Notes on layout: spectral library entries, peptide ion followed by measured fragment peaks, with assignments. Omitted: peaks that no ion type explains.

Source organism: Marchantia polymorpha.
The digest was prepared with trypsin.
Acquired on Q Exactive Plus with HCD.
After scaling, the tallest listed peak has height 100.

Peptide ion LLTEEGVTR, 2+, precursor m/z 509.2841
102.056 4 E immonium
129.112 3 R immonium
175.120 8 y1
187.144 2 internal LT-CO
199.180 72 a2
203.103 8 internal TE-CO
213.086 2 internal TE-H2O
215.138 3 internal LT
227.175 25 b2
231.097 10 internal TE
258.144 2 internal GVT
276.165 5 y2
328.223 3 b3
375.235 2 y3
387.192 4 y7-H2O++
396.200 4 y7++
432.256 18 y4
443.735 12 y8-H2O++
500.274 22 precursor-H2O++
561.299 25 y5
690.341 21 y6
791.389 100 y7
886.455 4 y8-H2O
904.471 12 y8
ID confidence: secure, 99%